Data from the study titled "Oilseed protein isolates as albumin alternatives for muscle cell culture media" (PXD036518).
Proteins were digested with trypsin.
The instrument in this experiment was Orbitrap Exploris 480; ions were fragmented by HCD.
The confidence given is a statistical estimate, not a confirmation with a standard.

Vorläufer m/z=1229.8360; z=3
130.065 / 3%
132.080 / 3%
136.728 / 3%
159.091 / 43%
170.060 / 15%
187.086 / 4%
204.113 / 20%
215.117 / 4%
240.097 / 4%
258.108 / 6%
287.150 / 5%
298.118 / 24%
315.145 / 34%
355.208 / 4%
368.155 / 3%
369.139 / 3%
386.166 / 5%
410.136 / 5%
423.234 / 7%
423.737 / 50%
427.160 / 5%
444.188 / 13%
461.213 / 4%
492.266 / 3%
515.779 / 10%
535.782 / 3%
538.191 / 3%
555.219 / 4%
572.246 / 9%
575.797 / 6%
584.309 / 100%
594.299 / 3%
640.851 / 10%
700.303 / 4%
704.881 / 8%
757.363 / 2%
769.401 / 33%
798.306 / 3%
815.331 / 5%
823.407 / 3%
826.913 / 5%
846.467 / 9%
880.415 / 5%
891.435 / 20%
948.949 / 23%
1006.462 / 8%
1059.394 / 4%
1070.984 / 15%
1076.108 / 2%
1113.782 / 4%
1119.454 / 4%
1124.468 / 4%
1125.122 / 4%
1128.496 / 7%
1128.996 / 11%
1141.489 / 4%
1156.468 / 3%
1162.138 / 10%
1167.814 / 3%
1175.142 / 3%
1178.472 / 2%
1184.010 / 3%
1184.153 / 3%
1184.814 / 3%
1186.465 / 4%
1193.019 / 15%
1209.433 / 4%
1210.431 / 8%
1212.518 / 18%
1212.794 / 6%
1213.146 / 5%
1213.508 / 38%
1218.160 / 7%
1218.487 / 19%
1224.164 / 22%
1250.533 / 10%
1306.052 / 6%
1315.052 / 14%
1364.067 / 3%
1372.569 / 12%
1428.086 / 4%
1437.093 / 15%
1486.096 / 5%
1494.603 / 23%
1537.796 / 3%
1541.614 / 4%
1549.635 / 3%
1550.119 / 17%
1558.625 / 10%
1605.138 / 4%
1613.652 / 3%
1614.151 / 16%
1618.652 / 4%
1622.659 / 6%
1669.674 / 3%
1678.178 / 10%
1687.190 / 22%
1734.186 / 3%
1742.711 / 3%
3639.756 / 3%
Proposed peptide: WQEQQDEDEDEDEDDEDEQIPSHPPRRPSH (prob. 99%)
Modified residues: none
Precursor error: -1.1 ppm
Source protein: Glycinin G4 (GY4, P02858)
Protein positions: 276-305
Peptide ends: one end was not made by the enzyme
Order not fixed by the main ion series: P24-H30
Interpreted peaks:
* 159.09 = imm. W
* 240.10 = internal-QE-H2O
* 258.11 = internal-QE
* 287.15 = a2
* 298.12 = b2-NH3
* 315.15 = b2
* 368.16 = internal-QEQ-H2O
* 386.17 = internal-QEQ
* 423.74 = y7++
* 427.16 = b3-NH3
* 444.19 = b3
* 492.27 = y8++
* 535.78 = y9++
* 555.22 = b4-NH3
* 572.25 = b4
* 575.80 = y10-NH3++
* 584.31 = y10++
* 640.85 = y11++
* 700.30 = b5
* 704.88 = y12++
* 769.40 = y13++
* 798.31 = b6-NH3
* 815.33 = b6
* 826.91 = y14++
* 846.47 = y7
* 891.44 = y15++
* 948.95 = y16++
* 1006.46 = y17++
* 1059.39 = b8
* 1070.98 = y18++
* 1125.12 = y28+++
* 1128.50 = y19++
* 1129.00 = y19++ isotope
* 1167.81 = y29+++
* 1184.01 = y20-H2O++
* 1193.02 = y20++
* 1224.16 = precursor-NH3+++
* 1250.53 = y21++
* 1306.05 = y22-H2O++
* 1315.05 = y22++
* 1372.57 = y23++
* 1428.09 = y24-H2O++
* 1437.09 = y24++
* 1486.10 = y25-NH3++
* 1494.60 = y25++
* 1537.80 = y13
* 1549.64 = y26-H2O++
* 1550.12 = y26-NH3++
* 1558.63 = y26++
* 1613.65 = y27-H2O++
* 1614.15 = y27-NH3++
* 1622.66 = y27++
* 1678.18 = y28-H2O++
* 1687.19 = y28++
* 1742.71 = y29-NH3++